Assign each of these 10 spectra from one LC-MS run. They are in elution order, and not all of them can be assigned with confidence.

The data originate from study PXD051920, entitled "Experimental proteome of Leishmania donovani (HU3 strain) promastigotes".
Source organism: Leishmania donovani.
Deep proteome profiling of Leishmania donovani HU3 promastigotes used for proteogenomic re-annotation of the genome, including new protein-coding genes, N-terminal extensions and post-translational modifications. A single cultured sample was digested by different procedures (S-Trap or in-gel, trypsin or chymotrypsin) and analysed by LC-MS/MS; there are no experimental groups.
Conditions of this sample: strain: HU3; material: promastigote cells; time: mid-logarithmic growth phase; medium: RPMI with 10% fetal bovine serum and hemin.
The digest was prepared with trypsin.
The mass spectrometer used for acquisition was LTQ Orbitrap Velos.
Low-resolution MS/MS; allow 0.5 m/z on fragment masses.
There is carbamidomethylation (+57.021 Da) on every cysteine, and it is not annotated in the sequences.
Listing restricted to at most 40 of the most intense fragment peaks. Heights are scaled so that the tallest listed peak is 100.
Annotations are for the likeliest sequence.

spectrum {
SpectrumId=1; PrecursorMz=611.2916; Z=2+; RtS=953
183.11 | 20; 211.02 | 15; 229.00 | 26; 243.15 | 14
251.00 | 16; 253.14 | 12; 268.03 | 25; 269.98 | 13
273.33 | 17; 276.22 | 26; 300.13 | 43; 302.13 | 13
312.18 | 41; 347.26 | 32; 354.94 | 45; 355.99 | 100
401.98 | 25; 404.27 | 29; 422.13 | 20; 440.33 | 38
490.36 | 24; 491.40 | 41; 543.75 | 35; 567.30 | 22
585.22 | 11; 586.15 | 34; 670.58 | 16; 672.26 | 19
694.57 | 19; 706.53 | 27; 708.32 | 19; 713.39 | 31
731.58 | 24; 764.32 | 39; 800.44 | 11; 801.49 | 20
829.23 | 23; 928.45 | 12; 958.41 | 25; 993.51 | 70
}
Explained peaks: 276.22 (y2), 302.13 (a3), 312.18 (b3-H2O), 347.26 (y3), 404.27 (y4), 440.33 (b4-H2O), 491.40 (y5), 585.22 (b6-NH3), 713.39 (b7-H2O), 764.32 (y8), 800.44 (b8-H2O), 928.45 (b10-H2O), 993.51 (y10)
Candidate peptides:
#1 VETQGSQ(+0.98)SGATR, 55%
#2 VETQ(+0.98)GSQSGATR, 10%
The site of the modification is ambiguous.

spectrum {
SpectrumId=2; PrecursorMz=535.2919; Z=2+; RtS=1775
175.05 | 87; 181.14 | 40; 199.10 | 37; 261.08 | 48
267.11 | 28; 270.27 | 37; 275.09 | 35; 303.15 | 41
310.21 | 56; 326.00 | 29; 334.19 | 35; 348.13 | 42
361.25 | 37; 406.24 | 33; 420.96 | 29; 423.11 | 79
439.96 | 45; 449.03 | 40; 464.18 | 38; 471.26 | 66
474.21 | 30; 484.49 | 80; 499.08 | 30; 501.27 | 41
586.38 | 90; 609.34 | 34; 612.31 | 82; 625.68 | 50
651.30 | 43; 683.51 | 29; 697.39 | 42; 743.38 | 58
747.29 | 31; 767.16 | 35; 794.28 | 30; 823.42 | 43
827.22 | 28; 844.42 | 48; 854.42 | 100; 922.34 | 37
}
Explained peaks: 471.26 (y8++), 586.38 (b6), 612.31 (y5), 683.51 (b7), 743.38 (y6), 844.42 (y7)
Candidate peptides:
#1 GAPTMKPE(+14.02)PK, 80%

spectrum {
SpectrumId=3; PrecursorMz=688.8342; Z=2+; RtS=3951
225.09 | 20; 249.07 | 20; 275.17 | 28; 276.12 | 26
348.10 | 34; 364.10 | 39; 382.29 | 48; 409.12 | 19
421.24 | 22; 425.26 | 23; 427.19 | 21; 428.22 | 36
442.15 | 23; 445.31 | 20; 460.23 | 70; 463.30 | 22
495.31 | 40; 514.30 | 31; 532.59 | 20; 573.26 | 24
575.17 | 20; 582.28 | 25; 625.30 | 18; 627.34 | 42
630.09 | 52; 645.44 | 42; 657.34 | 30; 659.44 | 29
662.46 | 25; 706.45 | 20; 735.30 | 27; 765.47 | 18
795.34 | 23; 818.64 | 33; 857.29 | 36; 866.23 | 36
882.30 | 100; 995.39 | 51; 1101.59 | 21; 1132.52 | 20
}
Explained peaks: 364.10 (b3-H2O), 382.29 (b3), 442.15 (y8++), 495.31 (b4), 582.28 (b5), 795.34 (y7), 882.30 (y8), 995.39 (y9), 1101.59 (b10), 1132.52 (y10)
Candidate peptides:
#1 TE(+14.02)HLSSSMVDTR, 40%

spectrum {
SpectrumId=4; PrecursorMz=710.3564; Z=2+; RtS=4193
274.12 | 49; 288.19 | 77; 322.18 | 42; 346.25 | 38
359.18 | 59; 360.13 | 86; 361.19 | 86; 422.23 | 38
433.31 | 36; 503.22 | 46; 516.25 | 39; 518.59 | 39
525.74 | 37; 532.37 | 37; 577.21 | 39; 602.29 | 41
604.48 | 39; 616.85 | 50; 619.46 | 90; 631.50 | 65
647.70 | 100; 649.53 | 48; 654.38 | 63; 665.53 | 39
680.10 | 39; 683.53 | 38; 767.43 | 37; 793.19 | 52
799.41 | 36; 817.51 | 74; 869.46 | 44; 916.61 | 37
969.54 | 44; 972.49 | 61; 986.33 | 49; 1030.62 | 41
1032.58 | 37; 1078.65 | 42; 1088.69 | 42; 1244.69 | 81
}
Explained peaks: 274.12 (a3), 361.19 (a4), 433.31 (y4), 503.22 (b6), 532.37 (y5), 602.29 (b7), 616.85 (y13++), 631.50 (y6), 817.51 (y8), 869.46 (b10-H2O), 916.61 (y9), 1030.62 (y11)
Candidate peptides:
#1 DADSGGVDAVVAQSK with an M+1 precursor, 90%
Backbone bonds with an ion: 7 of 14

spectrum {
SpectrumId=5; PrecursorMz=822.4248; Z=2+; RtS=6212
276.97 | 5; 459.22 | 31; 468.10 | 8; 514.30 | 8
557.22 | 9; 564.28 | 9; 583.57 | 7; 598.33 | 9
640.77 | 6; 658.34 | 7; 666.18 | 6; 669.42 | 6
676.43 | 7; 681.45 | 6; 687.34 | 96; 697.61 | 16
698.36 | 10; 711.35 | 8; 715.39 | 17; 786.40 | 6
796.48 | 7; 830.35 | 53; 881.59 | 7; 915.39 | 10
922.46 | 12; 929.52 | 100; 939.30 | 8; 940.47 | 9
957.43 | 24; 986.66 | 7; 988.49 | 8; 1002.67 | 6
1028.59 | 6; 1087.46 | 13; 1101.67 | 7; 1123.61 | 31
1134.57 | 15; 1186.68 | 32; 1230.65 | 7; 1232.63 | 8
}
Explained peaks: 598.33 (b6-H2O), 669.42 (y6-H2O), 687.34 (y6), 715.39 (b7), 786.40 (a8), 796.48 (b8-H2O), 830.35 (y7), 929.52 (y8), 940.47 (b9-NH3), 957.43 (b9), 1028.59 (y9)
Candidate peptides:
#1 SVLDSNVVE(+14.02)PTEANR, 40%

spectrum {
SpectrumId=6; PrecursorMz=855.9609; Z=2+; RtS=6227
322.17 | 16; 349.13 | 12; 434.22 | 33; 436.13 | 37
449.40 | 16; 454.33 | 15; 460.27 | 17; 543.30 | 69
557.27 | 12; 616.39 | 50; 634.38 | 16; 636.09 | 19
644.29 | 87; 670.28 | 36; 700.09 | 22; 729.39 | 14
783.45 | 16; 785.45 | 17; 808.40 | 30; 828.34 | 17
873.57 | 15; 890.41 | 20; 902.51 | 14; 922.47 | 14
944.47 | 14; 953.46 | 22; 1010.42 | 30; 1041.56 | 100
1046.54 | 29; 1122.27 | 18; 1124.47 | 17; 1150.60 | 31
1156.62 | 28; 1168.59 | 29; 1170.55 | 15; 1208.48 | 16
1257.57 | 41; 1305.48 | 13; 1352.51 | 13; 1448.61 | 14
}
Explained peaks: 454.33 (b5), 543.30 (y5), 670.28 (b7), 873.57 (y8), 944.47 (y9), 953.46 (b10), 1041.56 (y10), 1150.60 (b12-H2O), 1156.62 (y11), 1168.59 (b12), 1257.57 (y12)
Candidate peptides:
#1 VLLGATN(+0.98)PADSQPGTIR, 90%
Backbone bonds with an ion: 7 of 16

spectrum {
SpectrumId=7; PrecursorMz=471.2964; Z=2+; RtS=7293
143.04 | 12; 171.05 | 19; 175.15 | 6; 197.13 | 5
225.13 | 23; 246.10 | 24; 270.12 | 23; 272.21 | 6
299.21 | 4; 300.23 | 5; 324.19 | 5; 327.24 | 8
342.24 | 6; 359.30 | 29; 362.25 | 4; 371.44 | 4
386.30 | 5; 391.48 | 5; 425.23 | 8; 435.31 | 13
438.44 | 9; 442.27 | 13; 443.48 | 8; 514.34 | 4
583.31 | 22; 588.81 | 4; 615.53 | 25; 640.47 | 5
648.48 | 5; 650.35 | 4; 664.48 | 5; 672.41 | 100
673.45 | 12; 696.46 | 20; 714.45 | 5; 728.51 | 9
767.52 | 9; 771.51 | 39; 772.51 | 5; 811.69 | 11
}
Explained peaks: 143.04 (a2), 171.05 (b2), 175.15 (y1), 246.10 (y2), 270.12 (b3), 327.24 (b4), 342.24 (y3-NH3), 359.30 (y3), 386.30 (y7++), 442.27 (a5), 583.31 (b6), 615.53 (y5), 672.41 (y6), 673.45 (y6 isotope), 696.46 (b7), 767.52 (b8), 771.51 (y7), 772.51 (y7 isotope)
Candidate peptides:
#1 GLVGE(+14.02)IIAR, 85%
Backbone bonds with an ion: 6 of 8

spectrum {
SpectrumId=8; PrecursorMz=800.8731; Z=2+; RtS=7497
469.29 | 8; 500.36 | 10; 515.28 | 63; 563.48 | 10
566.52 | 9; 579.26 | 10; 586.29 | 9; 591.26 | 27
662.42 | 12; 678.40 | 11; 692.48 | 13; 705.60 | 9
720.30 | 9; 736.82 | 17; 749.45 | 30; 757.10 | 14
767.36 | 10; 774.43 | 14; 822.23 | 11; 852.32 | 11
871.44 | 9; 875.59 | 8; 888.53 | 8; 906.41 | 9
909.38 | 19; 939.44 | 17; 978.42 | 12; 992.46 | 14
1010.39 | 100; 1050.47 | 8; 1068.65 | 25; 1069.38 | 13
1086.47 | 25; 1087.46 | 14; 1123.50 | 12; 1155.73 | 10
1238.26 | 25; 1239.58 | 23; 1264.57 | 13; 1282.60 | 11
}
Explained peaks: 515.28 (y5), 591.26 (b6), 662.42 (y6), 749.45 (y7), 852.32 (b8), 909.38 (y8), 939.44 (b9), 992.46 (y9-H2O), 1010.39 (y9), 1086.47 (b10), 1087.46 (b10 isotope), 1123.50 (y10), 1264.57 (b12-H2O), 1282.60 (b12)
Candidate peptides:
#1 GYAADITCSFPVN(+0.98)GK, 95%
Backbone bonds with an ion: 7 of 14

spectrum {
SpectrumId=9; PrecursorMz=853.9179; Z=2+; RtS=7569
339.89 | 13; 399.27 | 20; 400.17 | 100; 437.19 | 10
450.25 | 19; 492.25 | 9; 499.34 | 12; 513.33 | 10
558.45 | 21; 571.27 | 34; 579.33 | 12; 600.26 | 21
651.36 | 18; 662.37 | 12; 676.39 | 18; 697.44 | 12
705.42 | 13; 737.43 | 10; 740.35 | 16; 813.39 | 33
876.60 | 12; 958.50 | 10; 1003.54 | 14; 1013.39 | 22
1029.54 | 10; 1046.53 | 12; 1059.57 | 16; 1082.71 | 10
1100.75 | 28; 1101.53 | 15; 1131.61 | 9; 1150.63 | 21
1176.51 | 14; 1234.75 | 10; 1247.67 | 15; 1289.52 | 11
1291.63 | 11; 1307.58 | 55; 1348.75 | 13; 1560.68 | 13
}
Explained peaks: 400.17 (y4), 513.33 (y5), 579.33 (a6), 676.39 (b7-H2O), 813.39 (y8), 1013.39 (y10), 1100.75 (y11), 1176.51 (b12-H2O), 1247.67 (y12), 1289.52 (b13-H2O), 1307.58 (b13), 1348.75 (y13), 1560.68 (b16)
Candidate peptides:
#1 GDSVTFSGE(+14.02)GDQIPGVK, 85%
Backbone bonds with an ion: 8 of 16

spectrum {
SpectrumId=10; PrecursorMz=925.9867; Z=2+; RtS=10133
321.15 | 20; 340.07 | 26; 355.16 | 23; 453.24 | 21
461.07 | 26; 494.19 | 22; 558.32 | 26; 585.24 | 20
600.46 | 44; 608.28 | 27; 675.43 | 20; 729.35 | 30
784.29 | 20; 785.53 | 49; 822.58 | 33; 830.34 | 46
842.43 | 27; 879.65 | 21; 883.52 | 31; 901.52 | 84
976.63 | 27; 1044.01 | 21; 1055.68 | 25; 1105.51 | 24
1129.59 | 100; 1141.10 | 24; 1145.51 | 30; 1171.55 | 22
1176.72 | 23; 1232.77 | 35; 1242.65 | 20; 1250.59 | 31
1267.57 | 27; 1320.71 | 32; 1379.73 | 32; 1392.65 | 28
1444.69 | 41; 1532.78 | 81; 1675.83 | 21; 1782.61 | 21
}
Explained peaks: 600.46 (y5), 608.28 (b5), 729.35 (y6), 830.34 (y7), 901.52 (y8), 1129.59 (y10), 1242.65 (y11), 1250.59 (b11), 1675.83 (b15)
Candidate peptides:
#1 YTEDVLDLATEQLIAR with an M+1 precursor, 90%
Backbone bonds with an ion: 7 of 15